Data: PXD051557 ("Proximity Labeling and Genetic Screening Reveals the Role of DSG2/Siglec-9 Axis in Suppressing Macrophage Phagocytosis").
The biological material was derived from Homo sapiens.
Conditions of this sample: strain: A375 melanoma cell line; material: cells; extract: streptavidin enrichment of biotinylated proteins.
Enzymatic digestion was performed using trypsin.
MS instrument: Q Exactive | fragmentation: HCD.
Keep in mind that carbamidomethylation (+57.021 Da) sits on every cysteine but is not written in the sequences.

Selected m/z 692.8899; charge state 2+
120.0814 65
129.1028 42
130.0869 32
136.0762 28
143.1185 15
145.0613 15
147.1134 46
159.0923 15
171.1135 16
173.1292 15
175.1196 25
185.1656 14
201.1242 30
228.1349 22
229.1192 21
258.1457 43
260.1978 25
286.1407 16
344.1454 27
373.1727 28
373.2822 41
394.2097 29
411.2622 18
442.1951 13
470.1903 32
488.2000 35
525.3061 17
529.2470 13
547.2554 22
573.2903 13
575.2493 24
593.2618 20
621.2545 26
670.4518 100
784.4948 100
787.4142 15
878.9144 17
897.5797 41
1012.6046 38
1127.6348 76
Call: SGLDDINPTVLLK - 0.99
Mods: none | Elemental formula: C61H105N15O21 | Calculated mass: 1383.7609 Da | Precursor error: +3.1 ppm | Explained intensity: 71% | Protein: Prostaglandin G/H synthase 2 (PTGS2, P35354) | Residues: 586-598 | Measured neutral mass: 1383.765 Da
Fragment ions:
y1-H2O 129.10
y1-NH3 130.09
int(GL-CO) 143.12
b2 145.06
y1 147.11
int(GL) 171.11
int(TV-CO) 173.13
int(TV) 201.12
int(IN) 228.13
int(LD) 229.12
b3 258.15
y2 260.20
int(GLD) 286.14
int(LDD) 344.15
b4 373.17
y3 373.28
int(PTVL) 411.26
b5-H2O 470.19
b5 488.20
y6 670.45
y7 784.49
y8 897.58
y9 1012.60
y10 1127.63